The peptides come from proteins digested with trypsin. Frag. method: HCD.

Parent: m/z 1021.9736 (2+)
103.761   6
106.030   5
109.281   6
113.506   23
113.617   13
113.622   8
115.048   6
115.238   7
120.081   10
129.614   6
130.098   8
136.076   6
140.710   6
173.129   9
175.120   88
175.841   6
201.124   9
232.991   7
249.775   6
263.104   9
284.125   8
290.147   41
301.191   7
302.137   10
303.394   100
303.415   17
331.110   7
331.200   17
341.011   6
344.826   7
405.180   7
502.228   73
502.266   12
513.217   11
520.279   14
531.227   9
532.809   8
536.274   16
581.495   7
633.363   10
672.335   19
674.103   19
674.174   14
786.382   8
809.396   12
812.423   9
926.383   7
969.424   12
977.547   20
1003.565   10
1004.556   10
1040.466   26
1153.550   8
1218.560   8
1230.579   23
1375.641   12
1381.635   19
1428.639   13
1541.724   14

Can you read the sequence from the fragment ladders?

The precursor, m/z 1021.9736 with charge state 2+, has neutral mass 2041.933 Da.

y ladder from the C-terminus, baseline water + proton = 19.018:
y1 175.120: +156.102 = R
y2 290.147: +115.027 = D
y3 405.180: +115.033 = D
y4 502.228: +97.048 = P
y6 672.335: +170.107 = a gap that may be A + V, or G + L/I (this step gives no order)
y7 809.396: +137.061 = H
y8 969.424: +160.028 = C(+57.02)
y9 1040.466: +71.042 = A
y10 1153.550: +113.084 = L/I
y12 1381.635: +228.085 = a gap that may be M + P, or N + N (this step gives no order)
Step from the last y ion to MH+: 661.30 = residues left unassigned

b series, read from the N-terminus, beginning at a proton (1.007):
b2 201.124: +200.117 = a gap that may be L/I + S, or T + V (this step gives no order)
b ion 1428.639: +1227.515 = residues left unassigned
b ion 1541.724: +113.085 = L/I

The complement of y 1381.635 lies 461.19 from b 201.124: residues left unassigned
The complement of y 672.335 lies 57.03 from b 1428.639: G

These singly charged ions give only part of the sequence: <gap 200.117><gap 461.19><gap 228.085>LAC(+57.02)HGLPDDR. L = Leu or Ile.

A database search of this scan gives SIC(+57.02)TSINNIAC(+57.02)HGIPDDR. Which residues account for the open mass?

- SI: calculated 200.116, observed 200.117
- C(+57.02)TSI: calculated 461.194, observed 461.19
- NN: calculated 228.086, observed 228.085
The whole peptide comes to 2041.931 Da, against 2041.933 measured.

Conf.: secure
Peak assignments: 173.129 a2, 175.120 y1, 201.124 b2, 290.147 y2, 405.180 y3, 502.228 y4, 531.227 b5-H2O, 672.335 y6, 809.396 y7, 969.424 y8, 1040.466 y9, 1153.550 y10, 1381.635 y12, 1428.639 b13, 1541.724 b14